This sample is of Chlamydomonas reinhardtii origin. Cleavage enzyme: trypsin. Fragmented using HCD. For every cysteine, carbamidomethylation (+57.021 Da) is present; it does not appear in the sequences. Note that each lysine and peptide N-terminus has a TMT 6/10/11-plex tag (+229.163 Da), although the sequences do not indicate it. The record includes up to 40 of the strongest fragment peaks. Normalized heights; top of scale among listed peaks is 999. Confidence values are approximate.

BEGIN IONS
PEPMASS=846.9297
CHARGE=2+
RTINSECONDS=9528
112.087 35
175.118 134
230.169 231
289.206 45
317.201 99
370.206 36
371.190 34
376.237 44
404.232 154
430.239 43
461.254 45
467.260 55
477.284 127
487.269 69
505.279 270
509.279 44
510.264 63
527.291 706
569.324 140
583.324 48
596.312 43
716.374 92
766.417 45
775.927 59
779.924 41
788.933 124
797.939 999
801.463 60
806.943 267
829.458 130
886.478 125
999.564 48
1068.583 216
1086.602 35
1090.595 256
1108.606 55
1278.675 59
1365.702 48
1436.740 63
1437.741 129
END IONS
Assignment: SSTPGGLGLS[Phospho]PPASR, 99%
Monoisotopic mass: 1691.8447 Da; Mass error: +0.1 ppm; Explained intensity: 78%; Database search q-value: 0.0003; Protein: Uncharacterized protein (CHLRE_12g486650v5, A0A2K3D2F4); Protein positions: 446-460; Species: Chlamydomonas reinhardtii; Observed mass: 1691.845 Da
Labelled peaks:
175.118 → y(1)
430.239 → y(4)
527.291 → y(5)
317.201 → b(1)
404.232 → b(2)
505.279 → b(3)
716.374 → b(6)
829.458 → b(7)
886.478 → b(8)
999.564 → b(9)
509.279 → y(5)-H2O
510.264 → y(5)-NH3
596.312 → y(6)-H3PO4
766.417 → y(8)-H3PO4
1090.595 → y(12)-H3PO4
1278.675 → y(14)-H3PO4
487.269 → b(3)-H2O
1068.583 → b(10)-H3PO4
289.206 → a(1)
376.237 → a(2)
477.284 → a(3)
801.463 → a(7)
797.939 → precursor-H3PO4²⁺
112.087 → imm R-NH3
230.169 → cleaved tag